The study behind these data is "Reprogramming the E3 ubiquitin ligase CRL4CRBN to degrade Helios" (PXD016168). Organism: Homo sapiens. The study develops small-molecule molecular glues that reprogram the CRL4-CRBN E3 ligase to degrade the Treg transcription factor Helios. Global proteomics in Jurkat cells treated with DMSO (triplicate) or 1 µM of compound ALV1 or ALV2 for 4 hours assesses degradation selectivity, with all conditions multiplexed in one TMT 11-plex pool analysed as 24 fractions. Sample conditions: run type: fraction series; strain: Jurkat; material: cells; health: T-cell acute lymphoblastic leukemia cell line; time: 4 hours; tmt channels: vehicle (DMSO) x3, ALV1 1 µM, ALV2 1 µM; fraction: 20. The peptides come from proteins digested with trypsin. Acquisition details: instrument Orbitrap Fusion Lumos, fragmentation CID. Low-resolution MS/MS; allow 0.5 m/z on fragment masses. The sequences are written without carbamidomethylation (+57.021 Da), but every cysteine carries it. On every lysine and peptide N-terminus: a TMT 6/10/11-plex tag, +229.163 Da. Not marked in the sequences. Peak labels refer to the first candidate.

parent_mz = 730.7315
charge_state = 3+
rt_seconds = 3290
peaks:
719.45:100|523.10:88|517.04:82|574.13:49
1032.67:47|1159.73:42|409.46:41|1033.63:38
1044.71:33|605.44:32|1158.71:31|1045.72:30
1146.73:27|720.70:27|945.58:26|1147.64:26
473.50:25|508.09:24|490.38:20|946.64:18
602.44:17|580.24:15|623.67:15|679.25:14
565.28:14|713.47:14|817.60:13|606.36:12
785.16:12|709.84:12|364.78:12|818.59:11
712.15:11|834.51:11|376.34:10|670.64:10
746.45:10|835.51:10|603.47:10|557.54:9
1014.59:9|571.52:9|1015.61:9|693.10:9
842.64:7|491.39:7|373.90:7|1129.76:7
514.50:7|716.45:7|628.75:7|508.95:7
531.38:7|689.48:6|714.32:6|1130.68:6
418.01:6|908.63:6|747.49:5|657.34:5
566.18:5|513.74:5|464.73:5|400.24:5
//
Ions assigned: {"376.34": "y1", "490.38": "y2", "605.44": "y3", "834.51": "y5", "418.01": "y5^2+", "1032.67": "y7", "517.04": "y7^2+", "1146.73": "y8", "574.13": "y8^2+", "623.67": "y9^2+", "531.38": "b3", "602.44": "b4", "689.48": "b5", "746.45": "b6", "817.60": "b7", "409.46": "b7^2+", "945.58": "b8", "473.50": "b8^2+", "1044.71": "b9", "523.10": "b9^2+", "1158.71": "b10", "580.24": "b10^2+", "716.45": "y4-NH3", "1014.59": "y7-H2O", "400.24": "b2-H2O", "491.39": "y2 isotope", "606.36": "y3 isotope", "747.49": "b6 isotope", "946.64": "b8 isotope", "1033.63": "y7 isotope"}
Putative peptide: TSLASGAQVNPTTQDNK [near certain, 99%]
Mods: only the fixed ones
Elemental formula: C86[13C]8H158N24[15N]2O33
Calculated mass: 2189.1694 Da
Cleavages seen: 12 of 16
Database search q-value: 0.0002
From protein: Centromere-associated protein E (CENPE, Q02224)
Position in protein: 2351-2367
Organism: Homo sapiens
Order not shown by the fragments: T1-L3, P11-T12, T13-Q14